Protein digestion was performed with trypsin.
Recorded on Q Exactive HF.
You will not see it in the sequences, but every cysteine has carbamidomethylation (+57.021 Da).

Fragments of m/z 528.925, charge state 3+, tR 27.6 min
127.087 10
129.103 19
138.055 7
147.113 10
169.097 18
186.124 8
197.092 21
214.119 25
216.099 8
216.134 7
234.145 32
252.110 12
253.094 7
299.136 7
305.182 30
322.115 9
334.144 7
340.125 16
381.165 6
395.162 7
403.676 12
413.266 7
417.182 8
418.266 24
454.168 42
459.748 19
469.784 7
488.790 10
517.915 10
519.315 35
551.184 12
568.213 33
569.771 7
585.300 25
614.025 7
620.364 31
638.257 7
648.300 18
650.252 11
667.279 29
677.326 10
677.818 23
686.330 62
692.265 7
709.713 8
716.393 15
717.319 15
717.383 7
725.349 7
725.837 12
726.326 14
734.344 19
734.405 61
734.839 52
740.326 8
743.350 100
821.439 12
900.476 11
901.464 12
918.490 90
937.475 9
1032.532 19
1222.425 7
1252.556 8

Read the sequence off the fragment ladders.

The 3+ precursor at m/z 528.925 corresponds to a neutral mass of 1583.753 Da.

The y ions, taken from the C-terminus, build up from water plus a proton (19.018):
y1 147.113: +128.095 = K
y2 234.145: +87.032 = S
y3 305.182: +71.037 = A
y4 418.266: +113.084 = L/I
y5 519.315: +101.049 = T
y6 620.364: +101.049 = T
y7 734.405: +114.041 = N
y8 821.439: +87.034 = S
y9 918.490: +97.051 = P
y10 1032.532: +114.042 = N
MH+ minus the last y ion: 552.23 = a gap, left open

Start at 1.007 (a proton) and follow the b series from the N-terminus:
b2 214.119: +213.112 = perhaps G + R, or N + V (order unknown)
b? 667.279: +453.160 = a gap, left open

Between the cleavages of b 214.119 and y 1032.532, by the precursor mass: 339.12 = a gap, left open

Putting the steps together: [213.112][339.12]NPSNTTLASK. This is not a full sequence. L is written for L/I.

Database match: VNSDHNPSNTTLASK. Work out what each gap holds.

- VN: calculated 213.111, observed 213.112
- SDH: calculated 339.118, observed 339.12
Calculated mass 1583.754 Da; observed 1583.753 Da.

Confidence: 99%
Peaks accounted for: 147.113 is y1; 234.145 is y2; 305.182 is y3; 418.266 is y4; 519.315 is y5; 620.364 is y6; 734.405 is y7; 821.439 is y8; 918.490 is y9; 459.748 is y9++; 1032.532 is y10; 585.300 is y11++; 686.330 is y13++; 743.350 is y14++; 214.119 is b2; 667.279 is b6; 334.144 is b6++; 129.103 is y1-H2O; 216.134 is y2-H2O; 716.393 is y7-H2O; 717.383 is y7-NH3; 900.476 is y9-H2O; 901.464 is y9-NH3; 677.326 is y13-H2O++; 677.818 is y13-NH3++; 734.344 is y14-H2O++; 734.839 is y14-NH3++; 197.092 is b2-NH3; 650.252 is b6-NH3; 417.182 is b8-H2O++; 186.124 is a2; 216.099 is int NT; 252.110 is int HN; 253.094 is int DH; 299.136 is int NPS; 322.115 is int SDH-H2O; 340.125 is int SDH; 454.168 is int NSDH